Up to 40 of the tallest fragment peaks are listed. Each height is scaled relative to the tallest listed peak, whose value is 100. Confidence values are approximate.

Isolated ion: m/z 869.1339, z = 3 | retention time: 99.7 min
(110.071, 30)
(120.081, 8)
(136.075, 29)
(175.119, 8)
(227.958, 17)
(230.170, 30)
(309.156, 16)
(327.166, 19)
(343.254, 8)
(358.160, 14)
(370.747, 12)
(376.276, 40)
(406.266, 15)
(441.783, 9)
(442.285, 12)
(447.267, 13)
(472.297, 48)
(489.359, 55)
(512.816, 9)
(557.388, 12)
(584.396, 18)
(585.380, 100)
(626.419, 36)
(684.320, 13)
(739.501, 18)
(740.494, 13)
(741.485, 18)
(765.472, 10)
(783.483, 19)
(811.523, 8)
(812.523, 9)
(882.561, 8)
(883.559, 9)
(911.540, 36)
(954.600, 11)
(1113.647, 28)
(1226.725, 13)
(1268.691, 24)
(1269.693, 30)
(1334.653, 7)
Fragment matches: 175.119 = y1 +R; 584.396 = b4; 811.523 = b7 +VGA; 882.561 = b8 +A; 110.071 = Imm-H; 136.075 = Imm-Y; 230.170 = whole tag; 883.559 = b8 iso1
Putative peptide: (+229.16)-VLAAVGAAAYGVSQSLYTVEGGHR [60%]
Neutral mass: 2604.380 Da

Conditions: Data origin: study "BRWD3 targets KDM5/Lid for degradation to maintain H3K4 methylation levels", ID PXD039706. Species of origin: Drosophila melanogaster. The enzyme used for digestion was trypsin. The peptide ions were fragmented by HCD; the mass spectrometer was Orbitrap Fusion.